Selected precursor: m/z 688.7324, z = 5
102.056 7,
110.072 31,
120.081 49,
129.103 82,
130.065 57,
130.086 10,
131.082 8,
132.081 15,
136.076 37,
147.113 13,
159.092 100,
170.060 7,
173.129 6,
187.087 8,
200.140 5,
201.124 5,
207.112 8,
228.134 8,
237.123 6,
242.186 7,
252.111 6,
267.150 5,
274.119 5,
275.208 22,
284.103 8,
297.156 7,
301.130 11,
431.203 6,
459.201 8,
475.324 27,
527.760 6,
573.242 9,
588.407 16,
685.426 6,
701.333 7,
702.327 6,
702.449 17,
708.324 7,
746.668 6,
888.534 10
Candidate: GTYHNKSFFTDDDKQDHLSWEWNLSIKK
Confidence in the match: fairly high, 90%
Modified residues: none
Theoretical neutral mass: 3438.6269 Da
Share of listed intensity explained: 78%
Bonds covered: 9 of 27
Protein: Rho GDP-dissociation inhibitor 2 (ARHGDIB, P52566)
Position in protein: 170-197
Taxon: Homo sapiens
Observed mass: 3438.626 Da
Order not shown by the fragments: G1-H4, S7-E21, S25-I26
Peak labels:
| m/z | ion |
|---|---|
| 102.056 | immonium E |
| 110.072 | immonium H |
| 120.081 | immonium F |
| 129.103 | y1-H2O |
| 130.086 | y1-NH3 |
| 131.082 | a2 |
| 136.076 | immonium Y |
| 147.113 | y1 |
| 159.092 | immonium W |
| 173.129 | internal LS-CO |
| 200.140 | internal NL-CO |
| 201.124 | internal LS |
| 228.134 | internal NL |
| 242.186 | internal IK |
| 252.111 | internal HN |
| 274.119 | internal SW |
| 275.208 | y2 |
| 301.130 | internal YH |
| 431.203 | a4 |
| 459.201 | b4 |
| 475.324 | y4 |
| 573.242 | b5 |
| 588.407 | y5 |
| 685.426 | y6-NH3 |
| 701.333 | b6 |
| 702.449 | y6 |
| 888.534 | y7 |

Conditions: The sample derives from Homo sapiens. Recorded for this sample: material: peripheral blood mononuclear cells; treatment: inflammatory stimulation; extract: cytoplasmic protein fraction; method: Q Exactive, shotgun LC-MS/MS. The protein sample was treated with trypsin for digestion. Precursors were fragmented using HCD.